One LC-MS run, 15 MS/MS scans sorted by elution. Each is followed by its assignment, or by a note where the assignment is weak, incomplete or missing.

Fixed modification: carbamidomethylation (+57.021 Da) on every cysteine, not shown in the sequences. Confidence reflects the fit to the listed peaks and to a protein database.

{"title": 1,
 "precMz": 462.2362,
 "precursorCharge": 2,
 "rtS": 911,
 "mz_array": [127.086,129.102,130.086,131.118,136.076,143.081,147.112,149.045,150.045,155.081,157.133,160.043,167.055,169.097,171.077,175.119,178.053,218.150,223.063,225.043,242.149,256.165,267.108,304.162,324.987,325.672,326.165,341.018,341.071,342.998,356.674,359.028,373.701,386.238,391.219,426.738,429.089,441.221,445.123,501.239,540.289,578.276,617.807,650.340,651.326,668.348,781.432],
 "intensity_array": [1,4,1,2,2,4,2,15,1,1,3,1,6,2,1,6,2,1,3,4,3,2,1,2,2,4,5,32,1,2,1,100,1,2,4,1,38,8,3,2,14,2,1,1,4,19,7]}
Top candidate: no peptide assigned

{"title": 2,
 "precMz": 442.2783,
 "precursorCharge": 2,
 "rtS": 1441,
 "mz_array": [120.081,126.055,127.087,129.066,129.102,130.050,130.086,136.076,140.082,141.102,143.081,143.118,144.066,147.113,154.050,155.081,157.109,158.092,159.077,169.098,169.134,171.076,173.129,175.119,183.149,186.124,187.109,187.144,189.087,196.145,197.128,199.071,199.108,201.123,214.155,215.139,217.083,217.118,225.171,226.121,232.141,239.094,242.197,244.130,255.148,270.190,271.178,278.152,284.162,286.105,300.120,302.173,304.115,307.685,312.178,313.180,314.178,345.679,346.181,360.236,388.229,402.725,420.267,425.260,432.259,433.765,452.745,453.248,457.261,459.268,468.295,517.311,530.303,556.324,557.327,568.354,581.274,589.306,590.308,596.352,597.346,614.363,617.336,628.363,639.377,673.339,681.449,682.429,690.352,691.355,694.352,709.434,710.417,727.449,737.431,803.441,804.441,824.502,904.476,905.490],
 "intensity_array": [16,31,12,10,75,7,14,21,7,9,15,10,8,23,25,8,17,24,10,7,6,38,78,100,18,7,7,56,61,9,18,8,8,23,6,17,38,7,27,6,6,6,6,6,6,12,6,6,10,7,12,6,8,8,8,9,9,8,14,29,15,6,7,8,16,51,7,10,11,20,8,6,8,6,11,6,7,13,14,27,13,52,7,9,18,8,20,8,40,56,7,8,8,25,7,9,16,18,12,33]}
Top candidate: RLPTQIR [90%]
Monoisotopic mass: 882.5399 Da
Precursor mass error: +2.4 ppm
Residues whose order the peaks leave open: none
Explained peaks: y(1)-H2O at 157.109 | y(1)-NH3 at 158.092 | y(1) at 175.119 | a(2) at 242.197 | b(2) at 270.190 | y(2)-NH3 at 271.178 | y(5)++ at 307.685 | precursor-NH3++ at 433.765 | b(4) at 468.295 | y(4) at 517.311 | a(5) at 568.354 | b(5) at 596.352 | y(5) at 614.363 | b(6) at 709.434 | y(6)-NH3 at 710.417 | y(6) at 727.449

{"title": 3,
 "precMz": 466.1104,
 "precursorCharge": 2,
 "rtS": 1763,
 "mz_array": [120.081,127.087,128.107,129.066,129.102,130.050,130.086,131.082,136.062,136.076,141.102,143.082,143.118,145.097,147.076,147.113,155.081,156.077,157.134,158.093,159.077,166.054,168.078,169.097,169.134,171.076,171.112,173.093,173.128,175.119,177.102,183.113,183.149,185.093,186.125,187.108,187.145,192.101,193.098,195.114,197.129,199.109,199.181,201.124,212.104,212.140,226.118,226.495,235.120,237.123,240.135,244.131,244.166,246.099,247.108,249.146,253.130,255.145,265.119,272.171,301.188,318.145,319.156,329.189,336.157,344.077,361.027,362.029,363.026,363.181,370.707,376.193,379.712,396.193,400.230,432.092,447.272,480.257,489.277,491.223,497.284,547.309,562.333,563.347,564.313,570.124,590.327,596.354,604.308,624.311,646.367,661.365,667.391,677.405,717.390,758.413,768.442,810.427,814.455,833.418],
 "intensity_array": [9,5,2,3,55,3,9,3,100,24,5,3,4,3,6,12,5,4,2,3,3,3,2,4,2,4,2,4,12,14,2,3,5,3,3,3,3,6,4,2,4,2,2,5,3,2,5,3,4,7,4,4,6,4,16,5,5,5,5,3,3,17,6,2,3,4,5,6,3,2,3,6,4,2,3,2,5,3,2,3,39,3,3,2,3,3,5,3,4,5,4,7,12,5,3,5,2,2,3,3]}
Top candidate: not identified

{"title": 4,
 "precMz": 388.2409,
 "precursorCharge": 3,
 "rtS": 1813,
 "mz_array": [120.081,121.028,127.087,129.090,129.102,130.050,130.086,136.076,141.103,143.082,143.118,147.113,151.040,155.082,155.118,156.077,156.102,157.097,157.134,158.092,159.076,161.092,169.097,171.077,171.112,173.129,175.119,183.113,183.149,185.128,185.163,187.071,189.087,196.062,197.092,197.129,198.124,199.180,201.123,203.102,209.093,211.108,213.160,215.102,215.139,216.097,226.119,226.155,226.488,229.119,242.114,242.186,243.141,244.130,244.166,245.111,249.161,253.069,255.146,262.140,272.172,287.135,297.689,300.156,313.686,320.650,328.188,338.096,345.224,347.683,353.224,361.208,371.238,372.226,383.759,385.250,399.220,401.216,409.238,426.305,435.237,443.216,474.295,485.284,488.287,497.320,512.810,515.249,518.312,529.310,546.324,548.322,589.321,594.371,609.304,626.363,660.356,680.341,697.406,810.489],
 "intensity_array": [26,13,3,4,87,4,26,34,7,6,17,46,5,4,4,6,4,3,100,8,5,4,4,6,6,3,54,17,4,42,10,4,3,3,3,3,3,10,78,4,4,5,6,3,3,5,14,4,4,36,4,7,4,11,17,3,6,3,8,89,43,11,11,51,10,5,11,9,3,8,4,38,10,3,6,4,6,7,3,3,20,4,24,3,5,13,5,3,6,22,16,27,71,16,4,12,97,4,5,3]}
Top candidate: no peptide assigned

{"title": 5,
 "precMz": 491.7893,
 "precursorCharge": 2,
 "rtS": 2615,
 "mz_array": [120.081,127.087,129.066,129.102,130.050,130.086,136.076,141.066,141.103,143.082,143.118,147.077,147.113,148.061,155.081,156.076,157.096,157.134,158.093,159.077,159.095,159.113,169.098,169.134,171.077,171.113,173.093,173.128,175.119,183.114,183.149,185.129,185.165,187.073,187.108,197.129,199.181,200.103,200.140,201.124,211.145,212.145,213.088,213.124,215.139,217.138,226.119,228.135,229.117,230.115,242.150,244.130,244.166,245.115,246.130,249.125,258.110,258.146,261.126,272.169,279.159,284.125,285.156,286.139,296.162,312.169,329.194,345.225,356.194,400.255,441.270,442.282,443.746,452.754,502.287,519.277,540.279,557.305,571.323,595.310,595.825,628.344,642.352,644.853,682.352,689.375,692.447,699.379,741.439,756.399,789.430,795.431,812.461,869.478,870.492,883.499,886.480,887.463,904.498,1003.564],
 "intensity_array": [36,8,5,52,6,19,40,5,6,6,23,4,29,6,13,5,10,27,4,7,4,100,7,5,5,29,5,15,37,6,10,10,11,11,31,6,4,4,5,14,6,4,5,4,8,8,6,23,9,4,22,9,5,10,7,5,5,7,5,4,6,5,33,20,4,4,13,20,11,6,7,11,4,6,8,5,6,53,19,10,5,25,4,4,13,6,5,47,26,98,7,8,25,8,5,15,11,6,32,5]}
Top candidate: VALQEIGPR [99%]
Monoisotopic mass: 981.5607 Da
Precursor mass error: +3.4 ppm
Residues whose order the peaks leave open: none
Explained peaks: a(2) at 143.118 | y(1)-NH3 at 158.093 | b(2) at 171.113 | y(1) at 175.119 | y(2) at 272.169 | y(3)-NH3 at 312.169 | y(3) at 329.194 | y(4) at 442.282 | y(5) at 571.323 | y(6)-NH3 at 682.352 | y(6) at 699.379 | y(7)-NH3 at 795.431 | y(7) at 812.461 | y(8) at 883.499

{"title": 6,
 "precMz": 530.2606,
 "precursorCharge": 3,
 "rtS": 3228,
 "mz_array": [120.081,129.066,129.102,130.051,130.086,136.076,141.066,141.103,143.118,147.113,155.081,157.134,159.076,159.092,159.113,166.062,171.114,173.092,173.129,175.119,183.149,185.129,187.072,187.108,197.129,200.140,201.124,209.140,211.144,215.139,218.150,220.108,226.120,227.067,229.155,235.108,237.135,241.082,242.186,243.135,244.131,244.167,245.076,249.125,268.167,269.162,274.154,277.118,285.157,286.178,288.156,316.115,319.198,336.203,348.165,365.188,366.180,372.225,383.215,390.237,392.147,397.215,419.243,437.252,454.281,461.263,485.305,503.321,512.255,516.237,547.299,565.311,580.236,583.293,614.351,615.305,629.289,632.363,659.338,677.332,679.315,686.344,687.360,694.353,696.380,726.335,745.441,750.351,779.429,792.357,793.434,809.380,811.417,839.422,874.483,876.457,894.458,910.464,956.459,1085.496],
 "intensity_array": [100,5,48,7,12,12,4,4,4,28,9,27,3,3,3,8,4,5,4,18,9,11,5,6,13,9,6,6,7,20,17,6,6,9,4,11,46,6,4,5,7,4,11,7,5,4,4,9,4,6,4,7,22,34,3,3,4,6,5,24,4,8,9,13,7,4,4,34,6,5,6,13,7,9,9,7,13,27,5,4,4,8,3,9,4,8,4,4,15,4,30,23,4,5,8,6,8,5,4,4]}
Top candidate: DLREDPLAVEEM[Oxidation]R [70%]
Explained peaks: y(1) at 175.119 | a(2) at 201.124 | b(4)-NH3++ at 249.125 | y(4) at 580.236 | y(5)-CH4SO at 615.305 | b(5) at 629.289 | y(5) at 679.315 | y(6)-CH4SO at 686.344 | b(6) at 726.335 | y(6) at 750.351 | b(7) at 839.422 | b(8) at 910.464
Likely co-fragmented peptide: VHVTQEDFELATAK/3 at m/z 529.94, with y(1) at 147.113 | y(2) at 218.150 | b(2) at 237.135 | y(3) at 319.198 | b(3) at 336.203 | y(4) at 390.237 | b(4) at 437.252 | y(5) at 503.321 | b(5) at 565.311 | y(6) at 632.363 | b(6) at 694.353 | y(7) at 779.429 | b(7) at 809.380 | y(8) at 894.458 | b(9) at 1085.496

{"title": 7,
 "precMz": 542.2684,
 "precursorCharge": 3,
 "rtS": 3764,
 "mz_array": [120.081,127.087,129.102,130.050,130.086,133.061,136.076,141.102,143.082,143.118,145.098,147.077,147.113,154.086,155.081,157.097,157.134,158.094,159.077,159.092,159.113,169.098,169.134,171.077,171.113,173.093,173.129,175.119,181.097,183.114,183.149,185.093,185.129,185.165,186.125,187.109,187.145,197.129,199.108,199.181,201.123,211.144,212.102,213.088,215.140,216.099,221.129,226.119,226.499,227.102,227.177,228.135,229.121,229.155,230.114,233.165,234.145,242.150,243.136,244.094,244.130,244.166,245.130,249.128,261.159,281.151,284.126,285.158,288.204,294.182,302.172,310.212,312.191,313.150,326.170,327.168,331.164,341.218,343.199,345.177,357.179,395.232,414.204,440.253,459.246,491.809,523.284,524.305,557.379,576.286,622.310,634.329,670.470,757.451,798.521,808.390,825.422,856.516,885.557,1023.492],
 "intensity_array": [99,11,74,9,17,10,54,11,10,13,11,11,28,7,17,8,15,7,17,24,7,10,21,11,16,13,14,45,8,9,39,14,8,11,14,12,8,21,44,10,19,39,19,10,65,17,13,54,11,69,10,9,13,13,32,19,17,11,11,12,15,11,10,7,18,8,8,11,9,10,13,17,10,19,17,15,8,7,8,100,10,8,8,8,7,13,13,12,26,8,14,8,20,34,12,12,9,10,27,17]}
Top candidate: ATTGATVSQWYFHR [85%]
Monoisotopic mass: 1623.7794 Da
Precursor mass error: +2.4 ppm
Residues whose order the peaks leave open: A1-T2, T3-G4, A5-V7, S8-Q9, F12-H13
Explained peaks: immonium F at 120.081 | immonium Y at 136.076 | a(2) at 145.098 | b(2)-H2O at 155.081 | y(1)-NH3 at 158.094 | immonium W at 159.092 | b(2) at 173.093 | y(1) at 175.119 | b(4)-H2O at 313.150 | b(4) at 331.164 | y(3) at 459.246 | y(4) at 622.310 | y(5) at 808.390 | y(7) at 1023.492

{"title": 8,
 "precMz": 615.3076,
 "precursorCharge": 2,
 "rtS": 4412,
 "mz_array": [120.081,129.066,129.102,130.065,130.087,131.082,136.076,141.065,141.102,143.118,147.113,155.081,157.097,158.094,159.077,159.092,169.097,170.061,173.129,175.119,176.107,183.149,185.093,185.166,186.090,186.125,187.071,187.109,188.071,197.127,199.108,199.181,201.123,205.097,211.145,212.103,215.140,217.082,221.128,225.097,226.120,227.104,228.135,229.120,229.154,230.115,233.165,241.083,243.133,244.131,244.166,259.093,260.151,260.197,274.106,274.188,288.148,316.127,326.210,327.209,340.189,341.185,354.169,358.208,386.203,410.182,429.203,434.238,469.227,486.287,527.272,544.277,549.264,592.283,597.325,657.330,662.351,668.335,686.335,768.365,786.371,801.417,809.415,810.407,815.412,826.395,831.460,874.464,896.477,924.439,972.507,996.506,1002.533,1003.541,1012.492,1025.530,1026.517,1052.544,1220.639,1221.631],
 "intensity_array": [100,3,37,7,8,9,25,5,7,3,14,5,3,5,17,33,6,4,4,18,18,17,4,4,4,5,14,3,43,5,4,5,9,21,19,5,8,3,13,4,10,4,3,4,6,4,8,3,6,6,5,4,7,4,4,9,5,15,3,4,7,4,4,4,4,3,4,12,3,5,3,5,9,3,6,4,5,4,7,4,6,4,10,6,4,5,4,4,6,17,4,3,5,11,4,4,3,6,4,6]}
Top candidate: GEELKEPLEW [60%]
Explained peaks: a(2) at 159.077 | immonium W at 159.092 | b(2) at 187.071 | y(1) at 205.097 | y(2)-H2O at 316.127 | b(4) at 429.203 | y(4) at 544.277 | b(6)-H2O at 668.335 | b(6) at 686.335 | y(6) at 801.417 | b(8) at 896.477 | b(9) at 1025.530 | y(8)-NH3 at 1026.517
Likely co-fragmented peptide: FTDGFM[Oxidation]IHSGQPAKDFIDSATR/4 at m/z 615.04, with y(1) at 175.119 | y(4) at 434.238 | y(5) at 549.264 | y(6) at 662.351 | y(7) at 809.415 | y(8) at 924.439 | y(9) at 1052.544

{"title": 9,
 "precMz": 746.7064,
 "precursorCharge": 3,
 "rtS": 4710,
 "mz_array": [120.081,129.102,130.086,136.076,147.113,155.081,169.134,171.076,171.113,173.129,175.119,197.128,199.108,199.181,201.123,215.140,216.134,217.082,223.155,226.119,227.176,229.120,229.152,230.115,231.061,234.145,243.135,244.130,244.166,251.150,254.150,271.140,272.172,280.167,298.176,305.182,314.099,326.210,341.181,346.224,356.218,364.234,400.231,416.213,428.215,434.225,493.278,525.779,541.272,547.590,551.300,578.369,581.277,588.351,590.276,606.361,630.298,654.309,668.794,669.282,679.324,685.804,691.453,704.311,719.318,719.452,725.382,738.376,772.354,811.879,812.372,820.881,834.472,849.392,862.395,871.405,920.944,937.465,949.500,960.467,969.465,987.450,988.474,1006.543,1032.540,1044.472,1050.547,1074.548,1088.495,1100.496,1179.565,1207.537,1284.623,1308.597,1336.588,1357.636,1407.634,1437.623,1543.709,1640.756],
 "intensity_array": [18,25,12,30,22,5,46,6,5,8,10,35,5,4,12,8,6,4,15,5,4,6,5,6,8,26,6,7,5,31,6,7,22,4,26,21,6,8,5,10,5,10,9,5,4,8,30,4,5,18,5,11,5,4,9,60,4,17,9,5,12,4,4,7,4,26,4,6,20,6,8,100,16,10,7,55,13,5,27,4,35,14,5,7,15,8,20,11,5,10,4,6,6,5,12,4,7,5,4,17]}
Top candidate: no reliable match
Part of the spectrum fits: HLLELIDDTPVTPGETRPAYDGYEASK/4 at m/z 747.63, with y(1) at 147.113 | y(2) at 234.145 | b(2) at 251.150 | y(3) at 305.182 | b(3) at 364.234 | y(4) at 434.225 | b(4) at 493.278 | b(5) at 606.361 | y(6) at 654.309 | b(7) at 834.472 | b(8) at 949.500 | b(9) at 1050.547 | y(10) at 1100.496 | y(12) at 1357.636 | y(14) at 1543.709 | y(15) at 1640.756

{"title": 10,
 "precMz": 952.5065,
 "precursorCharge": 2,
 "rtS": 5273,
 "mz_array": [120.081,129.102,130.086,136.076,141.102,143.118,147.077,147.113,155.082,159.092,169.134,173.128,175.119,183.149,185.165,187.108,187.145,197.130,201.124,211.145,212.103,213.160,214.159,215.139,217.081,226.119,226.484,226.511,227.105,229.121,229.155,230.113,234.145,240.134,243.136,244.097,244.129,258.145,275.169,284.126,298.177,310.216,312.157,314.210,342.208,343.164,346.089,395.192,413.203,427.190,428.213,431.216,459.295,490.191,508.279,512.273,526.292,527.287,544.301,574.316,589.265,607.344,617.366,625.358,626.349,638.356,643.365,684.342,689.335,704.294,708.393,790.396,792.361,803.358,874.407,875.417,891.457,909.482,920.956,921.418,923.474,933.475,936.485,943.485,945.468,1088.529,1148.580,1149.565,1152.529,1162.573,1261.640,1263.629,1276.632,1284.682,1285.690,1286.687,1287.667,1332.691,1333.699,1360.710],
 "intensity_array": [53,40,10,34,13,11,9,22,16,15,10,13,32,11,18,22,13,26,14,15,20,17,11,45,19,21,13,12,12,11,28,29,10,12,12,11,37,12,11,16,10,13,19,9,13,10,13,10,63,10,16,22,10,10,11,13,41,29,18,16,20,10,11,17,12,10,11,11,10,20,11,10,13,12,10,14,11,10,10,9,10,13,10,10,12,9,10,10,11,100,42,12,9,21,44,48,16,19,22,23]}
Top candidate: DTITLVVPNDYVDVAAAK [90%]
Monoisotopic mass: 1902.9939 Da
Precursor mass error: +2.4 ppm
Residues whose order the peaks leave open: D1-T2, I3-T4, P8-V12, V14-A17
Explained peaks: y(1)-H2O at 129.102 | y(1)-NH3 at 130.086 | immonium Y at 136.076 | y(1) at 147.113 | y(2)-NH3 at 201.124 | b(2) at 217.081 | b(3)-H2O at 312.157 | b(4)-H2O at 413.203 | b(4) at 431.216 | y(5) at 459.295 | int. PNDY at 490.191 | b(5)-H2O at 526.292 | b(5) at 544.301 | y(6) at 574.316 | int. PNDYV at 589.265 | b(6)-H2O at 625.358 | b(6) at 643.365 | y(9)-H2O at 933.475 | precursor-H2O++ at 943.485 | y(11) at 1162.573 | y(12) at 1261.640 | y(13) at 1360.710

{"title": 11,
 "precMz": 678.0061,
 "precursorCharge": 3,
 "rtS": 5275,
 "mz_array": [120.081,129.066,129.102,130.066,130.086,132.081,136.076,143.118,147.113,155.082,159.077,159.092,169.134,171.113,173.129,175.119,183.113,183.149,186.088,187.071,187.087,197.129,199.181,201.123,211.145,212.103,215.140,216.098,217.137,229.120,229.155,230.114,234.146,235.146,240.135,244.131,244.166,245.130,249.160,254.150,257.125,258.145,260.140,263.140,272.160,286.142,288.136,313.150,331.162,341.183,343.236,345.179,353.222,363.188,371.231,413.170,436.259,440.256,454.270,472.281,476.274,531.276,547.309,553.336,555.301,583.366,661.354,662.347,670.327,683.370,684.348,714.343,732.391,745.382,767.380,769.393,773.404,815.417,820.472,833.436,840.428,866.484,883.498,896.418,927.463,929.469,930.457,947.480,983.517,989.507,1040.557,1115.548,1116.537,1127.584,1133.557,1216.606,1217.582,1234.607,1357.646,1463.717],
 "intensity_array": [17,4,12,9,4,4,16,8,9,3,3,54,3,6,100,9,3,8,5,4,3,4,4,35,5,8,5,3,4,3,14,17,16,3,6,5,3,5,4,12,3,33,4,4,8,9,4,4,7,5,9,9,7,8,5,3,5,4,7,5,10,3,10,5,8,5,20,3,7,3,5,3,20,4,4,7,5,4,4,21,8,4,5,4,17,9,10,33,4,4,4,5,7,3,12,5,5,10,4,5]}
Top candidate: ADVYLLDDSLSAVDSHVGR [90%]
Monoisotopic mass: 2030.9909 Da
Precursor mass error: +2.7 ppm
Residues whose order the peaks leave open: A1-D2, Y4-L6, S15-G18
Explained peaks: immonium Y at 136.076 | a(2) at 159.077 | y(1) at 175.119 | b(2) at 187.071 | a(3) at 258.145 | b(3) at 286.142 | y(5) at 555.301 | y(6) at 670.327 | y(7) at 769.393 | y(8) at 840.428 | y(9) at 927.463 | y(10) at 1040.557 | y(11) at 1127.584 | y(13) at 1357.646

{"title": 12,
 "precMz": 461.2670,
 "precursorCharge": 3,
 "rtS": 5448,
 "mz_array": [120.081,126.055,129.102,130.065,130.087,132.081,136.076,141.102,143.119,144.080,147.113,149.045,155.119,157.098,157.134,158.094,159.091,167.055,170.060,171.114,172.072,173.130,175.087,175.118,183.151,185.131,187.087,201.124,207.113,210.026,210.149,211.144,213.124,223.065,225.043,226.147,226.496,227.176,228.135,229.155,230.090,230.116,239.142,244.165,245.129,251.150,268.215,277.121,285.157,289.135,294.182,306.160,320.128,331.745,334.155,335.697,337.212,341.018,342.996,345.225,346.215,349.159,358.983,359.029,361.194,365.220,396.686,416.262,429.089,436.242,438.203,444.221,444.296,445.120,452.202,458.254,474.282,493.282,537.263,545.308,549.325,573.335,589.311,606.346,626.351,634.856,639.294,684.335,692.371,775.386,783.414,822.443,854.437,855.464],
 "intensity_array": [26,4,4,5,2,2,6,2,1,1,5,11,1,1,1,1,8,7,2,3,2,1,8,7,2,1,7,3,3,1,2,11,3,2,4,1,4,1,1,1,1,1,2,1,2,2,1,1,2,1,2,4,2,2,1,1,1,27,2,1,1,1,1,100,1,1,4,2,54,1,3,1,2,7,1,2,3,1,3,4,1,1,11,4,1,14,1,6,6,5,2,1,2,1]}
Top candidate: IGNILAWRPWR [90%]
Monoisotopic mass: 1380.7779 Da
Precursor mass error: +0.9 ppm
Residues whose order the peaks leave open: A6-R8
Explained peaks: a(2) at 143.119 | y(1)-NH3 at 158.094 | immonium W at 159.091 | b(2) at 171.114 | y(1) at 175.118 | b(3) at 285.157 | y(2) at 361.194 | y(6)++ at 436.242 | y(3) at 458.254 | y(8)++ at 549.325 | y(9)++ at 606.346 | y(10)-NH3++ at 626.351 | y(10)++ at 634.856 | y(5)-NH3 at 783.414 | y(6)-NH3 at 854.437

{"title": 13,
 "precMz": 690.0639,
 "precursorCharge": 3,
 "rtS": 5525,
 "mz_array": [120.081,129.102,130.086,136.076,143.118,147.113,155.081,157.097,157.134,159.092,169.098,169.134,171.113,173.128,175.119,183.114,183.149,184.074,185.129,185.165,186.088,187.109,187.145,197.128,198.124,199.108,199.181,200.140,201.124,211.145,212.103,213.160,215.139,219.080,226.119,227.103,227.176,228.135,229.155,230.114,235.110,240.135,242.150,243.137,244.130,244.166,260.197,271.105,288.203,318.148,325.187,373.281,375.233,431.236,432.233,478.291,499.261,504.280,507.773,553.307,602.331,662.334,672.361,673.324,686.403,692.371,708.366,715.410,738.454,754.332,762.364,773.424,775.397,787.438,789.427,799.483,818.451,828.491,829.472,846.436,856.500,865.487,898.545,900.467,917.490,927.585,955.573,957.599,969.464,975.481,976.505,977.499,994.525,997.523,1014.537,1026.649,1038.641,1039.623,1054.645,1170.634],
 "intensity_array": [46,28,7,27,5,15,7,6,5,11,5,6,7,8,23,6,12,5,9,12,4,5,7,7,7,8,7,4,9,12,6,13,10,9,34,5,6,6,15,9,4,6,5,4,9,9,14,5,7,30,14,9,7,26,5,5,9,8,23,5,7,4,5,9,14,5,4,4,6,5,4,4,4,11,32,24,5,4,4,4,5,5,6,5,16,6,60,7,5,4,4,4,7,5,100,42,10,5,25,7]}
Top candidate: AFRPTILVGVPQVWETVR [99%]
Monoisotopic mass: 2067.1629 Da
Precursor mass error: +3.4 ppm
Protein: Long-chain fatty acid-CoA ligase (FAA4_1, A0ABP0C8A8)
Residues whose order the peaks leave open: A1-I6, V13-W14, T16-V17
Explained peaks: immonium F at 120.081 | immonium W at 159.092 | y(1) at 175.119 | y(4)-NH3++ at 244.130 | int. VPQ at 325.187 | y(3) at 375.233 | b(9)++ at 478.291 | y(8)-NH3++ at 499.261 | y(4) at 504.280 | y(8)++ at 507.773 | y(5)-NH3 at 673.324 | b(6) at 686.403 | y(6) at 789.427 | b(7) at 799.483 | b(8) at 898.545 | y(7)-NH3 at 900.467 | y(7) at 917.490 | a(9) at 927.585 | b(9) at 955.573 | y(8)-NH3 at 997.523 | y(8) at 1014.537 | a(10) at 1026.649 | b(10) at 1054.645 | y(10) at 1170.634

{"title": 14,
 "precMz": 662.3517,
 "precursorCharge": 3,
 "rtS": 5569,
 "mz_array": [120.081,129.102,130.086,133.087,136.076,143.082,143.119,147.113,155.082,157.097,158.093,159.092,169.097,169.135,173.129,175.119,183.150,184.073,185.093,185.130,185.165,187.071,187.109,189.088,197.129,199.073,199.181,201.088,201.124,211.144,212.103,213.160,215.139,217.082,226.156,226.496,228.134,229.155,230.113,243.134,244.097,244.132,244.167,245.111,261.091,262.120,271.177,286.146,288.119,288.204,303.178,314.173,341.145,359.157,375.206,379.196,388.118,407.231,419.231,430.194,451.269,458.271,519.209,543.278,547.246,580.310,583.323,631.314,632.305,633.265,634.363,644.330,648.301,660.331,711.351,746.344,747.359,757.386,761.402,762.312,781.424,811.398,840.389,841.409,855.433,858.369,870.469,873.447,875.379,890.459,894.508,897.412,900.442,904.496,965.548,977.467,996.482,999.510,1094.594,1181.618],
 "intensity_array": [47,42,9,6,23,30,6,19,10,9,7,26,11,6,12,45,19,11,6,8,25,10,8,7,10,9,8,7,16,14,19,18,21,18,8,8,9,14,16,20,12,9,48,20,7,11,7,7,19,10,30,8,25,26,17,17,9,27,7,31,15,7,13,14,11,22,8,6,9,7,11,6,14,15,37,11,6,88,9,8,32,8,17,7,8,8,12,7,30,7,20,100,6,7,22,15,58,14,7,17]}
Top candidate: VILEAMESLELPLEDQR [90%]
Monoisotopic mass: 1984.0187 Da
Precursor mass error: +7.3 ppm
Residues whose order the peaks leave open: V1-I2, L3-S8, E14-D15
Explained peaks: y(1)-NH3 at 158.093 | y(1) at 175.119 | a(2) at 185.165 | b(2) at 213.160 | y(2) at 303.178 | y(6)++ at 379.196 | y(4) at 547.246 | y(5) at 660.331 | y(6) at 757.386 | b(8)-H2O at 855.433 | y(7) at 870.469 | b(8) at 873.447 | y(8) at 999.510 | y(9)-H2O at 1094.594 | y(10)-H2O at 1181.618

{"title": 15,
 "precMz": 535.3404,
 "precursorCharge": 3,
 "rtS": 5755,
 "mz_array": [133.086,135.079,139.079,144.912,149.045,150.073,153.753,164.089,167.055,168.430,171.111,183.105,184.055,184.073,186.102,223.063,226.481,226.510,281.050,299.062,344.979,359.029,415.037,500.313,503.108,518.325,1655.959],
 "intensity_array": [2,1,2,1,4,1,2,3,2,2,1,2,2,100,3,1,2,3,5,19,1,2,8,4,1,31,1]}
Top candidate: not identified

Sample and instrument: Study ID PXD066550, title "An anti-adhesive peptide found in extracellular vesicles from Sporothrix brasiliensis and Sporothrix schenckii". The biological material was derived from Sporothrix sp. Extracellular vesicles were isolated from two sporotrichosis agents, Sporothrix brasiliensis and Sporothrix schenckii, grown on solid medium, and their protein cargo was characterised by label-free proteomics to find shared and species-specific components. Three biological replicates per species were run, mostly in technical duplicate. EVs lyophilized, bead-lysed in 8 M urea, reduced (DTT), alkylated (iodoacetamide), trypsin-digested, stage-tip desalted; nanoLC C18 90-min gradient on Orbitrap Exploris 480, DDA with HCD. Enzymatic digestion was performed using trypsin. The instrument was Orbitrap Exploris 480, and the fragmentation method was HCD.